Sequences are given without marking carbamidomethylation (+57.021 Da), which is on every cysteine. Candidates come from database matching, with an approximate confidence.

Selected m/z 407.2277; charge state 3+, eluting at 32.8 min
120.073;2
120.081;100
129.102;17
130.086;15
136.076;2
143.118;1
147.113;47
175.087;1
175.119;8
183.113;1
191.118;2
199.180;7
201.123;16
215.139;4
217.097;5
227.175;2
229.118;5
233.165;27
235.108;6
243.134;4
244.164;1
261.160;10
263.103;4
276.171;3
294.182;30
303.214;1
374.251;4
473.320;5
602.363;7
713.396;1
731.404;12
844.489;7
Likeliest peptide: FDILEEVAKR 0.99
Modified residues: none; Calculated mass: 1218.6608 Da; Mass error: +0.4 ppm; Share of listed intensity explained: 54%
Explained peaks:
120.073;2 = n/a
120.081;100 = Imm-F
129.102;17 = n/a
130.086;15 = n/a
136.076;2 = n/a
143.118;1 = n/a
147.113;47 = n/a
175.087;1 = n/a
175.119;8 = y1
183.113;1 = n/a
191.118;2 = n/a
199.180;7 = internal-IL-CO
201.123;16 = internal-DI-CO
215.139;4 = internal-LE-CO
217.097;5 = n/a
227.175;2 = internal-IL
229.118;5 = internal-DI
233.165;27 = n/a
235.108;6 = a2
243.134;4 = internal-LE
244.164;1 = n/a
261.160;10 = n/a
263.103;4 = b2
276.171;3 = n/a
294.182;30 = n/a
303.214;1 = y2
374.251;4 = y3
473.320;5 = y4
602.363;7 = y5
713.396;1 = y6-H2O
731.404;12 = y6
844.489;7 = y7

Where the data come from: The peptides come from proteins digested with trypsin. Acquisition details: instrument Q Exactive HF, fragmentation HCD.